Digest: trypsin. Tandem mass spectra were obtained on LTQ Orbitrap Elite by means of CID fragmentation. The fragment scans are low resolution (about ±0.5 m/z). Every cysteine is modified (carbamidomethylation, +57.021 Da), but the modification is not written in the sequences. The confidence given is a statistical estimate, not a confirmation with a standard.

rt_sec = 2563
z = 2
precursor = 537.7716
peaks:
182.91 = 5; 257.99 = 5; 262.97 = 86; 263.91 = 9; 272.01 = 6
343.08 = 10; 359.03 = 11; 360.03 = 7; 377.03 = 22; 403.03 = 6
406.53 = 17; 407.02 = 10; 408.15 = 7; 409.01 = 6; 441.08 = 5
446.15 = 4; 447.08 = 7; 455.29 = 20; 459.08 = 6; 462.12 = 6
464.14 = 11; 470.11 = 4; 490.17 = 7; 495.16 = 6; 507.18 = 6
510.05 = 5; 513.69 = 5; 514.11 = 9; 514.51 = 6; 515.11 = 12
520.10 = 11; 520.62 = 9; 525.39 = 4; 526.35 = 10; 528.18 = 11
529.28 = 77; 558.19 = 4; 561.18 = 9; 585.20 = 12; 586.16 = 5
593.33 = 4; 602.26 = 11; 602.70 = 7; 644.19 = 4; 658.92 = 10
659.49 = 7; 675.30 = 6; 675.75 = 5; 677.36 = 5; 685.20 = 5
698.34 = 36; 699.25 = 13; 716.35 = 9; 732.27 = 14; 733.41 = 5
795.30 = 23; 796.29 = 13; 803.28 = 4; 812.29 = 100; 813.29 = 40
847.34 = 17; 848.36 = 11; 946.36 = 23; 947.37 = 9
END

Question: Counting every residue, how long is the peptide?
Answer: The peptide is 9 residues long.

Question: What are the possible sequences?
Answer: KVDFAHNPF
ID confidence: confident

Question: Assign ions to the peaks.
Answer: y2 262.97; b3 343.08; y3-18 359.03; y3 377.03; b8(2+) 455.29; b4 490.17; y4 514.11; b5 561.18; y5 585.20; y5+i 586.16; b6 698.34; b6+i 699.25; y6 732.27; y6+i 733.41; b7-17 795.30; b7-17+i 796.29; b7 812.29; b7+i 813.29; y7 847.34; y7+i 848.36; y8 946.36; y8+i 947.37

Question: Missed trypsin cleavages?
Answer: Uncut after K1; total 1.